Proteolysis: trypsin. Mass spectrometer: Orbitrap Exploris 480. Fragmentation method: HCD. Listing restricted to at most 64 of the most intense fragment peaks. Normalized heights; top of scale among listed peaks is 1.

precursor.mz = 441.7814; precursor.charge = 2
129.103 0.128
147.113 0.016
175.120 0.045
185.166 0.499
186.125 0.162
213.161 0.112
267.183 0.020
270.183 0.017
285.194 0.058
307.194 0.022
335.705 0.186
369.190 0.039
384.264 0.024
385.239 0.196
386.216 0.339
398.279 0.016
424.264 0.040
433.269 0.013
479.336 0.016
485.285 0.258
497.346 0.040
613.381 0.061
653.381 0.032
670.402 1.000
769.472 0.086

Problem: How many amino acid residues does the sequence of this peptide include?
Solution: 8 residues in total.

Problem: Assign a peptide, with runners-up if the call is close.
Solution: LVGKVPNR
Reliability: 99%

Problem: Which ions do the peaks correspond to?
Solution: 175.120 y1; 185.166 a2; 186.125 internal-GK; 213.161 b2; 270.183 b3; 285.194 internal-VGK; 307.194 y5²⁺; 335.705 y6²⁺; 369.190 y3-NH3; 384.264 internal-VGKV; 385.239 y7²⁺; 386.216 y3; 398.279 b4; 433.269 p-NH3²⁺; 479.336 b5-H2O; 485.285 y4; 497.346 b5; 613.381 y5; 653.381 y6-NH3; 670.402 y6; 769.472 y7

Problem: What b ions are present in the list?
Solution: b2, b3, b4 and b5.